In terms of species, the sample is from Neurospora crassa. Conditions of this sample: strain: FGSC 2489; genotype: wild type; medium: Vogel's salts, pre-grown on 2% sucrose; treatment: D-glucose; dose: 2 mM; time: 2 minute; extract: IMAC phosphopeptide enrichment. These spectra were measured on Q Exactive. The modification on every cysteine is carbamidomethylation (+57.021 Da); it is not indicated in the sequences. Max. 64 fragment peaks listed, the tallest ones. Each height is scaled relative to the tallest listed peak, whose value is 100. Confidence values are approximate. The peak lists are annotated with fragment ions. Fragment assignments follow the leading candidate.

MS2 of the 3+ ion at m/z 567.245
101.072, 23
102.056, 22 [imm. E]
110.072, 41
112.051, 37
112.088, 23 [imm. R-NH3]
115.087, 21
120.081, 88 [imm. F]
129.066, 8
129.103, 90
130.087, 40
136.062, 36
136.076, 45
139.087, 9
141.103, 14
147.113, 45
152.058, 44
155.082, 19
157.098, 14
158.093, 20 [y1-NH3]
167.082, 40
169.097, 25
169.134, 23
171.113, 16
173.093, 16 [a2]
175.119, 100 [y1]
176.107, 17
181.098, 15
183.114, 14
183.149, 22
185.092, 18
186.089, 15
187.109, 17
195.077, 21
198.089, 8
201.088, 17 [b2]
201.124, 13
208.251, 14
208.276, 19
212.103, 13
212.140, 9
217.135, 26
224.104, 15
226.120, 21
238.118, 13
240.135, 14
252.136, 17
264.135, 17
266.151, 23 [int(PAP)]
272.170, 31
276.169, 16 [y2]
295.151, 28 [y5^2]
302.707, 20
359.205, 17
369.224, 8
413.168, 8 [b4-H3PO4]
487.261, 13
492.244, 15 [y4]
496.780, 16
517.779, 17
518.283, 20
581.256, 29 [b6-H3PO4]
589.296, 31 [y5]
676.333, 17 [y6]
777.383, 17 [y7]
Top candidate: AEET(+79.97)PAPFTSPSETR
Certainty: secure, 98%
Elemental formula: C69H107N18O30P | Matched intensity: 30% | Order not shown by the fragments: A1-E2, E3-F8, S12-E13